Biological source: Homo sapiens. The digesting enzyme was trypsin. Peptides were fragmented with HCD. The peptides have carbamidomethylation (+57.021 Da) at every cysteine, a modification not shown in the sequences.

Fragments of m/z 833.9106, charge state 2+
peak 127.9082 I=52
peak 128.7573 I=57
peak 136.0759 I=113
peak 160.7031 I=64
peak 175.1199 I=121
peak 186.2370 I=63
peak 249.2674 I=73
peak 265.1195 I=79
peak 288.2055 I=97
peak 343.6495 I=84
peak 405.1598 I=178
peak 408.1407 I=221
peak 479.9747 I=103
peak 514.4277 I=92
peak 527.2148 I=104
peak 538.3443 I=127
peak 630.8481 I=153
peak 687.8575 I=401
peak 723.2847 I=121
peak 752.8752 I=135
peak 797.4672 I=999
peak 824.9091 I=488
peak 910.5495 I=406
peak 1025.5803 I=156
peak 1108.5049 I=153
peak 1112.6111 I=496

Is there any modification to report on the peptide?
Yes, the peptide bears deamidation on N6.

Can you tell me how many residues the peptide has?
Peptide length = 14 residues.

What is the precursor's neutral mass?
Result 1665.807 Da; calc: (m/z − 1.00728) × 2.

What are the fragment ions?
136.0759 imm Y
175.1199 y1
265.1195 a2
288.2055 y2
408.1407 b3
538.3443 y4
687.8575 y12(2+)
797.4672 y7
824.9091 precursor-18(2+)
910.5495 y8
1025.5803 y9
1112.6111 y10

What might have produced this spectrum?
YEDFSN[Deamidated]LGTTHLLR (0.99)